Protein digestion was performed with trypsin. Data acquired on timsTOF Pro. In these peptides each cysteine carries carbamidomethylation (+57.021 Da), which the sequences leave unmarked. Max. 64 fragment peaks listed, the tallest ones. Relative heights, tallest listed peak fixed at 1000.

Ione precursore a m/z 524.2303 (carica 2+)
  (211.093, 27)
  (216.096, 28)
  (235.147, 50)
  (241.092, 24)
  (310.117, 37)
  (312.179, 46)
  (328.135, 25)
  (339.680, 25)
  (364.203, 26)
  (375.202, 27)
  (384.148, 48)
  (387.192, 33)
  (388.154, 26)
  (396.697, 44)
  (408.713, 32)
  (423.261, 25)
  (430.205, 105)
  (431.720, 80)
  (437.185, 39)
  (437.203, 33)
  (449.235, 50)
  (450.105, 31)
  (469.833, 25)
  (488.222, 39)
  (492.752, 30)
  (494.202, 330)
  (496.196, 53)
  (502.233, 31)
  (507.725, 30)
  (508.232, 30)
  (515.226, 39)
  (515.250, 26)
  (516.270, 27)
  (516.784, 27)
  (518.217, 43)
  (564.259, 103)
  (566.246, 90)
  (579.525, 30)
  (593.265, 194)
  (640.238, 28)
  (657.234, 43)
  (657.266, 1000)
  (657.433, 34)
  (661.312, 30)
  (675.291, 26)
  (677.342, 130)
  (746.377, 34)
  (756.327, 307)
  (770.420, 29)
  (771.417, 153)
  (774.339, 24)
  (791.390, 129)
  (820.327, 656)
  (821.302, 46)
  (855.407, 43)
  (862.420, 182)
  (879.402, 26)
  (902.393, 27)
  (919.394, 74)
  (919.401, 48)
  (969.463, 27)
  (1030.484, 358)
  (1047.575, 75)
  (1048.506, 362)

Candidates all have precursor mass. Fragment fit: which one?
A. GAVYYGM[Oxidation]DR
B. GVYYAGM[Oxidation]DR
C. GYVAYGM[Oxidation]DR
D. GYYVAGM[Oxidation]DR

Answer: A

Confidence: very high
Identified fragments:
430.205,y4-CH4SO
437.185,y3
494.202,y4
515.226,parent-H2O++
593.265,b6-H2O
640.238,y5-NH3
657.266,y5
756.327,y6-CH4SO
820.327,y6
919.401,y7